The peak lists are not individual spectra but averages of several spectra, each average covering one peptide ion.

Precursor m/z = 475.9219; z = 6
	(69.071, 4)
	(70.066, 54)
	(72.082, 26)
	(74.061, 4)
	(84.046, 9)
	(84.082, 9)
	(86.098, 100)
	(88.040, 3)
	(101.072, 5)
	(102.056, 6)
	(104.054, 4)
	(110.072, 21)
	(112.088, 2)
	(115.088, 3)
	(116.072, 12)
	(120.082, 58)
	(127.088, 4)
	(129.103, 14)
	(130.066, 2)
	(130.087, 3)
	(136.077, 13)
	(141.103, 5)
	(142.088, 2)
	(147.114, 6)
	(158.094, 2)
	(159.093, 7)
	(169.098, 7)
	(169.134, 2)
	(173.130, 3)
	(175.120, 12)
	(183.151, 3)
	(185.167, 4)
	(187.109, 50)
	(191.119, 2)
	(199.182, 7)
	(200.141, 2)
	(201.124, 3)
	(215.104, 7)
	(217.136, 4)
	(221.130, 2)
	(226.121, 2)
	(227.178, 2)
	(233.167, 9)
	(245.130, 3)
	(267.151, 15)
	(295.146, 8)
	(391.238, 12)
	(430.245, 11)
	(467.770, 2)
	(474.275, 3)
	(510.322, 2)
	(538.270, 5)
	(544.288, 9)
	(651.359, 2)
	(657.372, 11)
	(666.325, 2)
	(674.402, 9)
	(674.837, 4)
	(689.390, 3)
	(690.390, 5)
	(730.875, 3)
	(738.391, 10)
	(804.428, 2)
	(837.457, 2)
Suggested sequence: IINIHHSFLPAFIGARPYHQAYER
Confidence: 0.90
Chemical formula: C134H196N38O32; Monoisotopic mass: 2849.4878 Da; From protein: Formyltetrahydrofolate deformylase (purU, P37051); Residues the ladder does not order: I4-A11, I13-H19, A21-E23
Labelled peaks:
ion	m/z
Imm-L/I	86.098
Imm-F	120.082
Imm-P	70.066
Imm-H	110.072
Imm-Y	136.077
y_1	175.120
Imm-E-H2O	84.046
a_2	199.182
int PA	169.098
Imm-E	102.056
Imm-Q	101.072
y_4	538.270
int PA-CO	141.103
y_12++	730.875
Imm-R-NH3	112.088
y_1-NH3	158.094
y_13++	804.428
y_5	666.325
y_21+++	837.457
b_2	227.178

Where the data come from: Source species: Escherichia coli. Precursors were fragmented using HCD.